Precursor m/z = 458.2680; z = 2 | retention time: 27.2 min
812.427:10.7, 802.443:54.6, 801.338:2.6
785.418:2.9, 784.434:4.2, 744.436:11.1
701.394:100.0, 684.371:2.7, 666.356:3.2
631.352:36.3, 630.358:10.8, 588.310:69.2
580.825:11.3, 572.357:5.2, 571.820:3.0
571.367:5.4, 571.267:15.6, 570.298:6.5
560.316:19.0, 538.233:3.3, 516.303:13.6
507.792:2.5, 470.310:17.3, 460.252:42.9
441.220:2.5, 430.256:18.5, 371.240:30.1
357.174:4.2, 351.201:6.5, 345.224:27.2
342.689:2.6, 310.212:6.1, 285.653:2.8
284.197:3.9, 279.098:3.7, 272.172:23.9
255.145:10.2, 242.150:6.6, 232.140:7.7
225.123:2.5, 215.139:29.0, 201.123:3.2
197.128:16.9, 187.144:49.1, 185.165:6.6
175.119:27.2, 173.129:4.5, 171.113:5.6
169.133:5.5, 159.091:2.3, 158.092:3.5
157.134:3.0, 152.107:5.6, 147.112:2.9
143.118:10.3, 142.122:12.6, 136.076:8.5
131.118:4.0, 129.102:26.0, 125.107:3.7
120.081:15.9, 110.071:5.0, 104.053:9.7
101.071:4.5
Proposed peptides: {"LTLQDLGR": 0.99}
Calculated monoisotopic mass: 914.5185 Da; Precursor mass error: +3.2 ppm; Cleavages seen: 7 of 7; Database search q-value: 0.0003; From protein: Magnesium transport protein CorA (Amuc_1204, B2URE4); Position in protein: 184-191; Organism: Akkermansia muciniphila; Precursor neutral mass: 914.521 Da; Stretches of unproven order: none
Explained peaks: 701.394 is y6, 588.310 is y5, 802.443 is y7, 187.144 is a2, 460.252 is y4, 215.139 is b2, 175.119 is y1, 345.224 is y3, 197.128 is b2-H2O, 143.118 is int LG-CO, 232.140 is y2, 242.150 is int LQ, 351.201 is y6++, 570.298 is y5-H2O, 310.212 is b3-H2O, 171.113 is int LG, 101.071 is Q immonium, 357.174 is int LQD, 784.434 is y7-H2O, 158.092 is y1-NH3, 785.418 is y7-NH3, 285.653 is y5-H2O++, 684.371 is y6-NH3, 342.689 is y6-NH3++

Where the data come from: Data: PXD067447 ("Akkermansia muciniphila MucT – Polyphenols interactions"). Sampled organism(s): Akkermansia muciniphila ATCC BAA-835. Conditions of this sample: strain: MucT (ATCC BAA-835); material: cells; medium: basal medium; treatment: vehicle control; time: 12 h. Digestion: trypsin. Recorded with HCD fragmentation (instrument: Orbitrap Exploris 480).